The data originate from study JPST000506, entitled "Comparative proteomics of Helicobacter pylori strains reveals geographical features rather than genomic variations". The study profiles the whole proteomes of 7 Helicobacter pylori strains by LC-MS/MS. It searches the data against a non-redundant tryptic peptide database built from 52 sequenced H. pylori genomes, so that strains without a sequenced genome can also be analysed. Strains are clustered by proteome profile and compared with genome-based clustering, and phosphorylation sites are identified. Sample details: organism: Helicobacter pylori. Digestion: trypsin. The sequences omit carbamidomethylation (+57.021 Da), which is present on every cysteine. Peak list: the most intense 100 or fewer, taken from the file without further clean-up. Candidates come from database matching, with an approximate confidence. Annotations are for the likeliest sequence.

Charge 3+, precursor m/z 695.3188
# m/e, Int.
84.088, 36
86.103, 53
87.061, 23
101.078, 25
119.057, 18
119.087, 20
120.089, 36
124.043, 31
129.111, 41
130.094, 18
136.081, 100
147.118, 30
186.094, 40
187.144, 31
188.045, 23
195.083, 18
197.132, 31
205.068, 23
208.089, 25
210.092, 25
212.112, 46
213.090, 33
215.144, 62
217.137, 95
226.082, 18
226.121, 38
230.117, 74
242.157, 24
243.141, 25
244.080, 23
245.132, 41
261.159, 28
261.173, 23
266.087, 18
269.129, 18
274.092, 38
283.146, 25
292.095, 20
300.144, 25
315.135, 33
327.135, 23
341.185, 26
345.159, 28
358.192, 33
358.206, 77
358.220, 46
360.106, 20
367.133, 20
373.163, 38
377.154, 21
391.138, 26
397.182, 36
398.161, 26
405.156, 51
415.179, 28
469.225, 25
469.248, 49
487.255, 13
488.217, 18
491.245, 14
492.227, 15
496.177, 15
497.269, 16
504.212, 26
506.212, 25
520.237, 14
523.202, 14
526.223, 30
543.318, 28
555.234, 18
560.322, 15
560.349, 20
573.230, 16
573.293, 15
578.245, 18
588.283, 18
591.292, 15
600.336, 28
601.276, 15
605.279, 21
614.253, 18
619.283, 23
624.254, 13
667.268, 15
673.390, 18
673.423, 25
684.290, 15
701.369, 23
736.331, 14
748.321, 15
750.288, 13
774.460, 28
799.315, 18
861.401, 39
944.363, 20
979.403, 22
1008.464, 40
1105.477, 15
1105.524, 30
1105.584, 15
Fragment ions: y3 = 358.206; b2 = 230.117; PFC internal = 405.156; y4-H2O = 469.248; y8 = 1008.464; y7 = 861.401; b4-H2O = 397.182; b2-NH3 = 213.090; y9 = 1105.524; b5-H2O = 526.223; y1 = 147.118; y2 = 261.159; y5 = 600.336; b4 = 415.179; y3-NH3 = 341.185; b4-NH3 = 398.161; CTIE internal = 504.212; y2-H2O = 243.141; y6 = 701.369; b3-NH3 = 327.135; PFCTI internal = 619.283; b9 = 979.403; b6-NH3 = 614.253; b8-NH3 = 799.315; PFCTIE internal = 748.321; b7-H2O = 684.290; y4 = 487.255
Peptide: TQNAESANYPFCTIEPNK (99%)
Theoretical neutral mass: 2082.9317 Da
Mass error: +1.4 ppm
Share of listed intensity explained: 31%
Bonds covered: 11 of 17
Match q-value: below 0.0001
Precursor neutral mass: 2082.935 Da